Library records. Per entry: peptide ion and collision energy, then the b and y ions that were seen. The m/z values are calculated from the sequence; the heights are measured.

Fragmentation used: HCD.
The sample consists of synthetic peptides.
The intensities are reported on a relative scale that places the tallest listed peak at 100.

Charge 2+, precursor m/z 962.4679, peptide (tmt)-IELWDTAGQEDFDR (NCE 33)
-----
175.119 Th, 100 y1
472.297 Th, 100 b2
437.214 Th, 99 y3
886.487 Th, 84 b5
1038.449 Th, 67 y9
343.254 Th, 64 b1
585.381 Th, 64 b3
552.241 Th, 26 y4
771.460 Th, 23 b4
1153.476 Th, 20 y10
1339.555 Th, 19 y11
987.535 Th, 18 b6
866.364 Th, 17 y7
1058.572 Th, 17 b7
1452.639 Th, 14 y12
937.401 Th, 13 y8
1581.682 Th, 13 y13
1487.722 Th, 12 b11
1115.593 Th, 8 b8
681.284 Th, 7 y5
290.146 Th, 6 y2
1243.652 Th, 6 b9
1372.695 Th, 6 b10
1749.817 Th, 5 b13
809.342 Th, 3 y6
577.241 Th, 1 y10(2+)
-----

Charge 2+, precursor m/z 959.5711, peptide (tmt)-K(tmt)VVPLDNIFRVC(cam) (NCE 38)
-----
808.413 Th, 100 y6
587.428 Th, 62 b1
612.889 Th, 55 b7(2+)
785.565 Th, 47 b3
686.497 Th, 42 b2
821.016 Th, 38 b10(2+)
1110.729 Th, 33 b6
555.868 Th, 32 b6(2+)
1133.577 Th, 31 y9
669.431 Th, 27 b8(2+)
179.048 Th, 16 y1
1331.714 Th, 15 y11
1232.646 Th, 13 y10
1224.772 Th, 9 b7
581.286 Th, 8 y4
870.550 Th, 8 b11(2+)
278.117 Th, 7 y2
434.218 Th, 5 y3
742.966 Th, 5 b9(2+)
923.440 Th, 5 y7
1337.856 Th, 5 b8
995.702 Th, 4 b5
694.370 Th, 3 y5
-----

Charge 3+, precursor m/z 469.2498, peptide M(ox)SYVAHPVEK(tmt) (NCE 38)
-----
701.440 Th, 100 y4
505.318 Th, 44 y2
376.276 Th, 22 y1
351.223 Th, 19 y4(2+)
604.387 Th, 18 y3
419.753 Th, 9 y5(2+)
504.806 Th, 8 y7(2+)
235.075 Th, 7 b2
398.138 Th, 4 b3
455.271 Th, 3 y6(2+)
586.337 Th, 3 y8(2+)
629.853 Th, 3 y9(2+)
-----

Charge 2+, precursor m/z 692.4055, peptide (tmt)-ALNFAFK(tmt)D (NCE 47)
-----
301.207 Th, 100 b1
528.334 Th, 60 b3
414.291 Th, 39 b2
675.403 Th, 23 b4
491.303 Th, 17 y2
746.440 Th, 12 b5
638.371 Th, 10 y3
709.408 Th, 7 y4
856.477 Th, 3 y5
893.508 Th, 3 b6
970.520 Th, 2 y6
-----

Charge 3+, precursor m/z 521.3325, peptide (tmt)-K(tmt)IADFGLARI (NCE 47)
-----
443.792 Th, 100 b4(2+)
545.837 Th, 70 b6(2+)
676.414 Th, 39 y6
294.218 Th, 24 b1(2+)
517.326 Th, 19 b5(2+)
862.478 Th, 14 y8
386.278 Th, 12 b3(2+)
350.760 Th, 9 b2(2+)
602.379 Th, 8 b7(2+)
529.346 Th, 7 y5
359.240 Th, 6 y3
587.428 Th, 5 b1
132.102 Th, 4 y1
637.897 Th, 4 b8(2+)
791.441 Th, 4 y7
886.576 Th, 4 b4
975.562 Th, 4 y9
1090.666 Th, 4 b6
288.203 Th, 3 y2
472.324 Th, 2 y4
-----

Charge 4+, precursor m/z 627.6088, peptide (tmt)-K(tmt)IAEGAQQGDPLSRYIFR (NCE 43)
-----
526.306 Th, 100 y8(2+)
175.119 Th, 18 y1
728.912 Th, 17 b10(2+)
479.310 Th, 16 b5(2+)
514.829 Th, 15 b6(2+)
578.858 Th, 14 b7(2+)
729.416 Th, 12 b16(3+)
450.800 Th, 10 b4(2+)
386.278 Th, 6 b3(2+)
598.335 Th, 6 y4
294.218 Th, 5 b1(2+)
350.760 Th, 5 b2(2+)
587.428 Th, 4 b1
642.887 Th, 4 b8(2+)
877.496 Th, 3 b13(2+)
957.613 Th, 3 b5
322.187 Th, 2 y2
421.238 Th, 2 y6(2+)
435.271 Th, 2 y3
671.398 Th, 2 b9(2+)
700.512 Th, 2 b2
771.549 Th, 2 b3
900.592 Th, 2 b4
1028.651 Th, 2 b6
1051.605 Th, 2 y8
477.780 Th, 1 y7(2+)
804.418 Th, 1 y14(2+)
904.458 Th, 1 y16(2+)
-----